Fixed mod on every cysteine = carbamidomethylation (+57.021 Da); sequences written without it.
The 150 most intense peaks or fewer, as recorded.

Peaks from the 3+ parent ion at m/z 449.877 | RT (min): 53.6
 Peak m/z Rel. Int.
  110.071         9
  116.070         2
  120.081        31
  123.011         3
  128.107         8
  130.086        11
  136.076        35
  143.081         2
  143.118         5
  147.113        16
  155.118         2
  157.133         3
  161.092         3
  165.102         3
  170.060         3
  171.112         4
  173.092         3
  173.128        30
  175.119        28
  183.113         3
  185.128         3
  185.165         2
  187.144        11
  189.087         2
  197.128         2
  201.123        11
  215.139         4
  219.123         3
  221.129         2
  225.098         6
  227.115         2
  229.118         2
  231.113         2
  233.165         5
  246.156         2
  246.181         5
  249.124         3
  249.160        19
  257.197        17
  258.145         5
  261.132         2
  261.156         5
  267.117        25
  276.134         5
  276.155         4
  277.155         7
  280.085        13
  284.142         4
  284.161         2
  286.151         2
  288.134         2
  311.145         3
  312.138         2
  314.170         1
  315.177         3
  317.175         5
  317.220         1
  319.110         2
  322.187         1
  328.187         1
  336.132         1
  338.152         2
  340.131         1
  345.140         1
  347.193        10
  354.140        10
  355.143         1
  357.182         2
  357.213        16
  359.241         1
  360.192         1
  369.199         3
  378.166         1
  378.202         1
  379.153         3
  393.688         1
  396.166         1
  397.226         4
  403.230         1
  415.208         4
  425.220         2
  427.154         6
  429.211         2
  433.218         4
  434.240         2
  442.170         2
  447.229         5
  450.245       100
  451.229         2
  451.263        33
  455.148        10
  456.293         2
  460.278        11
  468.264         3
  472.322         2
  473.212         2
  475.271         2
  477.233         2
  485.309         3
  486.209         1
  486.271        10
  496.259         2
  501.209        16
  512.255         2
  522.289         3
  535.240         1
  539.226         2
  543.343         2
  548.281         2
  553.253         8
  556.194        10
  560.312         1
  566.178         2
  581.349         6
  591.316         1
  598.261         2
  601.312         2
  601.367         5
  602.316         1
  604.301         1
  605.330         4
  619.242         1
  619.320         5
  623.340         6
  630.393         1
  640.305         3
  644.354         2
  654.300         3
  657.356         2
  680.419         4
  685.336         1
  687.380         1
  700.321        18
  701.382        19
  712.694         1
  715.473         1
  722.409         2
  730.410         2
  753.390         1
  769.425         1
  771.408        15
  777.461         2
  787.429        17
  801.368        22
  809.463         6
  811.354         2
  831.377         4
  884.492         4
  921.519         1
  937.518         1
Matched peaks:
| m/z | ion |
|---|---|
| 120.081 | immonium F |
| 147.113 | y1 |
| 501.209 | b4 |
| 130.086 | y1-NH3 |
| 354.140 | b3 |
| 110.071 | immonium H |
| 225.098 | b2 |
| 261.156 | y2 |
| 619.320 | y5 |
| 415.208 | y7-H2O^2 |
| 601.312 | y5-H2O |
| 548.281 | y4 |
| 598.261 | b5 |
| 473.212 | a4 |
| 336.132 | b3-H2O |
| 602.316 | y5-H2O M+1 |
| 355.143 | b3 M+1 |
Shortlist:
1. SHEFPMATWNK [confident]
Modified residues: none
Elemental formula: C61H86N16O17S
Calculated mass: 1346.6078 Da
Precursor neutral mass: 1346.609 Da

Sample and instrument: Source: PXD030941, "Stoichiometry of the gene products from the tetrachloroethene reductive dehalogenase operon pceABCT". Sonication lysis, ultracentrifugation into soluble and membrane fractions, RapiGest, reduction/alkylation, Trypsin/LysC digestion, C18 stage tip; nanoLC C18 150 min gradient on Orbitrap Exploris 480, DDA top10 HCD. Enzyme: trypsin. Mass spectrometer: Orbitrap Exploris 480.